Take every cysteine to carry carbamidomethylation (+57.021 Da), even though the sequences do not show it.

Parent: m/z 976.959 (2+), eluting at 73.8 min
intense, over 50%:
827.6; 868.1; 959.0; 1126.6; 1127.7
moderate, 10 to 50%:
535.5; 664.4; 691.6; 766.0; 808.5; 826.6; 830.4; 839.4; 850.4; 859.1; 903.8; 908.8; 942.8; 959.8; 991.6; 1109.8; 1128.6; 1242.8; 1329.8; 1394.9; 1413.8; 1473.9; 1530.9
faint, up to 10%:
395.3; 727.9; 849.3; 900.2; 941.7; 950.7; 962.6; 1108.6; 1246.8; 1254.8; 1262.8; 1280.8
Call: FAGFGGSSDGQDYETIR(+10)K(+8) (prob. 99%)
Mods: a heavy SILAC label on R17 and a heavy SILAC label on K18 | Monoisotopic mass: 1951.9031 Da | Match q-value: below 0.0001 | Protein: ATP-dependent Clp protease ATP-binding subunit ClpC (clpC, Q99W78) | Protein positions: 670-687 | Organism: Staphylococcus aureus | Measured neutral mass: 1951.903 Da | Order taken from the database: G3-F4, G6-S7, G10-Q11, T15-R17
Explained peaks: {"535.5": "y_4", "664.4": "y_5", "827.6": "y_6", "942.8": "y_7", "1127.7": "y_9", "1242.8": "y_10", "1329.8": "y_11", "1473.9": "y_13", "1530.9": "y_14", "766.0": "y_14^2", "868.1": "y_16^2", "903.8": "y_17^2", "826.6": "b_9", "1126.6": "b_12", "900.2": "b_17^2", "859.1": "y_16-18^2", "808.5": "b_9-18", "1108.6": "b_12-18", "395.3": "a_4", "1109.8": "y_9-18 or b_12-17", "1128.6": "y_9 13C"}

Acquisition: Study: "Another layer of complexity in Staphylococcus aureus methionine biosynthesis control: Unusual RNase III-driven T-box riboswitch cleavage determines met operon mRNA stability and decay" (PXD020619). The analysed material came from Staphylococcus aureus subsp. aureus str. Newman. Peptides were generated by digestion with trypsin. Fragmentation was done with CID. Low-resolution MS/MS; allow 0.5 m/z on fragment masses.